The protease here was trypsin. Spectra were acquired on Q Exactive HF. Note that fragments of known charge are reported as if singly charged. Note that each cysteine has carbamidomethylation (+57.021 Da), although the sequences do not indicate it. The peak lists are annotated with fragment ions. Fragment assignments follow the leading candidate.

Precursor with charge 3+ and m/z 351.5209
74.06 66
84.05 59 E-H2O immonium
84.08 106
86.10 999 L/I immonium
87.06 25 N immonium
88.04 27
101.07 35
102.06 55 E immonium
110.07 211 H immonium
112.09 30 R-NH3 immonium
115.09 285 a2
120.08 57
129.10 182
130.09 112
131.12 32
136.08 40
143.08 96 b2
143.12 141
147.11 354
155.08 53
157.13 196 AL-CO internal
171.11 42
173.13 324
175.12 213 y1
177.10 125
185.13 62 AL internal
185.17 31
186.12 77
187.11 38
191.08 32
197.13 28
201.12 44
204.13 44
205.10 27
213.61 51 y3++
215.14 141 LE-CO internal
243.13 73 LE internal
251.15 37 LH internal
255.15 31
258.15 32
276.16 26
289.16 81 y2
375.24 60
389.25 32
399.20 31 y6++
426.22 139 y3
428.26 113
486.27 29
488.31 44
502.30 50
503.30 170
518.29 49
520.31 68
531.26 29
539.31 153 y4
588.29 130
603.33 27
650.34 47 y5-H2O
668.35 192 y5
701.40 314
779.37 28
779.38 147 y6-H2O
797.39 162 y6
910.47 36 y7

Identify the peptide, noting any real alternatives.
AALEELHNR, probability 0.99

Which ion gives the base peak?
The ion L/I immonium gives the peak at m/z 86.10; it corresponds to the immonium ion of leucine or isoleucine.

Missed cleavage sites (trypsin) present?
No, none.

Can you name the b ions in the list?
b2.

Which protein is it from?
citrate synthase (unknown stereospecificity) (citA3, A0ABY3Z0Q5), residues 279 to 287.